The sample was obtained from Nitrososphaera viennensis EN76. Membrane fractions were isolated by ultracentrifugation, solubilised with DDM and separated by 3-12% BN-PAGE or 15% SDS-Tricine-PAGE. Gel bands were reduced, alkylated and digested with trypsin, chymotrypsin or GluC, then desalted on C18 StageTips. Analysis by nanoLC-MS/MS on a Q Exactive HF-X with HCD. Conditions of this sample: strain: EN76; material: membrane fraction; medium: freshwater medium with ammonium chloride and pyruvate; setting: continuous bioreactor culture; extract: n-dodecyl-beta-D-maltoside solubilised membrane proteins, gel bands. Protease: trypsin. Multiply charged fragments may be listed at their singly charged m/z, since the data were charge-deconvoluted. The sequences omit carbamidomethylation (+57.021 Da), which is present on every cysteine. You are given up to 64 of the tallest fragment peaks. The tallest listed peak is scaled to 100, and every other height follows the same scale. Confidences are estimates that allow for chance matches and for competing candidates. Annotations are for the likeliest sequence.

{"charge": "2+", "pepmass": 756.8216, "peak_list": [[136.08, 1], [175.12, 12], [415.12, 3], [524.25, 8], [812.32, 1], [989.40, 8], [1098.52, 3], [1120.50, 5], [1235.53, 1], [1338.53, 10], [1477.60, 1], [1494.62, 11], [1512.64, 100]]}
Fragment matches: 175.12 = y(1); 524.25 = y(4); 1098.52 = y(9); 1235.53 = y(10); 415.12 = b(3); 989.40 = b(8); 1338.53 = b(11); 1512.64 = precursor; 136.08 = imm. Y
Candidate: YNDKYPADYADR with a sodium ion in place of a proton (+21.982 Da) (unlocalised) (weak)
Measured neutral mass: 1511.629 Da